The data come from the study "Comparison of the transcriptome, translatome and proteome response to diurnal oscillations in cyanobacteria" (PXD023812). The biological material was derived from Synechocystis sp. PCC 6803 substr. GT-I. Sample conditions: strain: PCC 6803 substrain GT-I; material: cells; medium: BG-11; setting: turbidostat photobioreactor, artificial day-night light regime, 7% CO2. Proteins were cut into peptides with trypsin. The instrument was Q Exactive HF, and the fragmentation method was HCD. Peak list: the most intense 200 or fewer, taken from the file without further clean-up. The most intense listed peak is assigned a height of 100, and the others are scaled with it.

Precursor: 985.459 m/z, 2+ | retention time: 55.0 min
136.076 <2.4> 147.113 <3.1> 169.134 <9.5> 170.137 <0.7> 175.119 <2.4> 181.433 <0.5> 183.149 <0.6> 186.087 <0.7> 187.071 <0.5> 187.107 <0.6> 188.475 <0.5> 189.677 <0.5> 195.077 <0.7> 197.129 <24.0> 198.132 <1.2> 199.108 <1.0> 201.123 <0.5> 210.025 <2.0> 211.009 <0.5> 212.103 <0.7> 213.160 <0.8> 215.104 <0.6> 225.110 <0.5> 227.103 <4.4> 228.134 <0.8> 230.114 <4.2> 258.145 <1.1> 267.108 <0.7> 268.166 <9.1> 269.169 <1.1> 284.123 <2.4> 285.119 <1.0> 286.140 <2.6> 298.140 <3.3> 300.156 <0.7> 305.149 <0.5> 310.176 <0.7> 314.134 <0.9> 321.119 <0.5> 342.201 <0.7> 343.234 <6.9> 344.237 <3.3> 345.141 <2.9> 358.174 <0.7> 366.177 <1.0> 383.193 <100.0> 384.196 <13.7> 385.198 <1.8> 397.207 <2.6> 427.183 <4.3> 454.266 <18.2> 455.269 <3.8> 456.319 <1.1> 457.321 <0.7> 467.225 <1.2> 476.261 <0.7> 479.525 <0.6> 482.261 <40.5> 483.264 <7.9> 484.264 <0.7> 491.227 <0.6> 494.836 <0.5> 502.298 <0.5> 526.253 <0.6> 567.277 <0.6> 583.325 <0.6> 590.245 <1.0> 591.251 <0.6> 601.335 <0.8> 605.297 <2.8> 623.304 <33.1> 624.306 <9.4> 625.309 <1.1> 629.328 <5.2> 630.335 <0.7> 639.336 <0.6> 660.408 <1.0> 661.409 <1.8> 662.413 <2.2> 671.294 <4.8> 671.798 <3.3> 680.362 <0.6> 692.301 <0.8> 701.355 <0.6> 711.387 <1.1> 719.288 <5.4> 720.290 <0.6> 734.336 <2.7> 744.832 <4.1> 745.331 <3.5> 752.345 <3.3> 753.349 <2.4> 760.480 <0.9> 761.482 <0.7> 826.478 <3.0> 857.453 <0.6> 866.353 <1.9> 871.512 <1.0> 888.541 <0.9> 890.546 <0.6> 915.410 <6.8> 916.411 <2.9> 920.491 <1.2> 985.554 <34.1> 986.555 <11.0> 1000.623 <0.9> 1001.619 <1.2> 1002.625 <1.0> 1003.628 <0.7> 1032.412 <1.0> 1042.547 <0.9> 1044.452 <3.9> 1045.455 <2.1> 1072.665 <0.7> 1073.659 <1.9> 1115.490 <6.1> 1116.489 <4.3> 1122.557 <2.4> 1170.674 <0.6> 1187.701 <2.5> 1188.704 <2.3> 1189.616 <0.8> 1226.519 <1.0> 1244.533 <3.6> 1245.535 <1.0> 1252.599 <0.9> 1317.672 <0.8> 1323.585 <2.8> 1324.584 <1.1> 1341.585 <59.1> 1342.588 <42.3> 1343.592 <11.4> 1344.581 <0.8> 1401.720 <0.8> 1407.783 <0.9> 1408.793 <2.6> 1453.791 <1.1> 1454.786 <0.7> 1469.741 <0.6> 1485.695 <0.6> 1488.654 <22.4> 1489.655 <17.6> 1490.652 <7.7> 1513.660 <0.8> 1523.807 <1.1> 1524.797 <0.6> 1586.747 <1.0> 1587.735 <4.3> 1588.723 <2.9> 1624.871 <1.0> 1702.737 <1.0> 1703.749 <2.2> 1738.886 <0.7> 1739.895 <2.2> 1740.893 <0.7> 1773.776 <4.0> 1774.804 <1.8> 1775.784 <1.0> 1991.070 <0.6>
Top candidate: (+26.02)-VAADVFPEAEYEPESYK 0.90
PTMs: an acetaldehyde adduct on the N-terminus | Theoretical neutral mass: 1968.8993 Da | Share of listed intensity explained: 78% | Organism: Synechocystis sp.
Fragment matches: immonium Y = 136.076, y1 = 147.113, a2 = 169.134, a2+i = 170.137, int. AD = 187.071, int. DV-CO = 187.107, b2 = 197.129, b2+i = 198.132, int. PE-CO = 199.108, int. DV = 215.104, int. PE = 227.103, b3 = 268.166, b3+i = 269.169, int. ADV = 286.140, int. PEA = 298.140, y2 = 310.176, int. PES = 314.134, b4 = 383.193, b4+i = 384.196, b4+2i = 385.198, y3 = 397.207, int. PEAE = 427.183, a5 = 454.266, a5+i = 455.269, b5 = 482.261, b5+i = 483.264, b5+2i = 484.264, y4 = 526.253, int. PEAEY = 590.245, int. PEAEY+i = 591.251, a6 = 601.335, y5-H2O = 605.297, y5 = 623.304, y5+i = 624.306, y5+2i = 625.309, b6 = 629.328, b6+i = 630.335, y11^2 = 671.294, y11^2+i = 671.798, int. PEAEYE = 719.288, int. PEAEYE+i = 720.290, y6-H2O = 734.336, y12^2 = 744.832, y12^2+i = 745.331, y6 = 752.345, y6+i = 753.349, y7 = 915.410, y7+i = 916.411, y8 = 1044.452, y8+i = 1045.455, y9 = 1115.490, y9+i = 1116.489, y10-H2O = 1226.519, y10 = 1244.533, y10+i = 1245.535, y11-H2O = 1323.585, y11-H2O+i = 1324.584, y11 = 1341.585, y11+i = 1342.588, y11+2i = 1343.592, y12 = 1488.654, y12+i = 1489.655, y12+2i = 1490.652, y13 = 1587.735, y14 = 1702.737, y15 = 1773.776